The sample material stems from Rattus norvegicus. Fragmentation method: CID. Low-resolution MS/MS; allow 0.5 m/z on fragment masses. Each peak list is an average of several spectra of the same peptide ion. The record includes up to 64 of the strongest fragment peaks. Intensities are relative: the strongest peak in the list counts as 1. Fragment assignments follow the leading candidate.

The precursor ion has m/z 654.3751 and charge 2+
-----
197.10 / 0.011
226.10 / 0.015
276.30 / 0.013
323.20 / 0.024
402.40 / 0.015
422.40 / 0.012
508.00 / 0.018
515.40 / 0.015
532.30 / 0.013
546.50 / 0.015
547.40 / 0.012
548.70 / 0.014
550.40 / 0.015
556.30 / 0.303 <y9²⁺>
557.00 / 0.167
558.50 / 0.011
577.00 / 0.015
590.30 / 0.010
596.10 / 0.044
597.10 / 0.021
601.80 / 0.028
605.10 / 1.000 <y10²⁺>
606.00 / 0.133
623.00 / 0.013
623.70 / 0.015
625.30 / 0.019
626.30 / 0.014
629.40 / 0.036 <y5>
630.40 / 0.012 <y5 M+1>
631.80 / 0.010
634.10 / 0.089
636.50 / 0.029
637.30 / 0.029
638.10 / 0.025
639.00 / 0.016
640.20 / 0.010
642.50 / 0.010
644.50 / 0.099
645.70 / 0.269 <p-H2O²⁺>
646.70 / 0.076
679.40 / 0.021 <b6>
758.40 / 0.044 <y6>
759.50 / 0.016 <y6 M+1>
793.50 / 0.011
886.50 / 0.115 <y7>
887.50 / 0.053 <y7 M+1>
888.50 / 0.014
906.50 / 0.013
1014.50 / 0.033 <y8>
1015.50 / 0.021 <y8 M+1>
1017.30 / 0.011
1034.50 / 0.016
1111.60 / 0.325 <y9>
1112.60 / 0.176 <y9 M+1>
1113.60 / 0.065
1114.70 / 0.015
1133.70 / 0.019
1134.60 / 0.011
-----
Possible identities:
1) VPPKQENLQVR | secure, 99%
Monoisotopic mass: 1306.7357 Da; Share of listed intensity explained: 66%; Bond coverage: 6 of 10; From protein: Triadin (Trdn, Q9QX75); Location: 581-591; Residues whose order the peaks leave open: N7-R11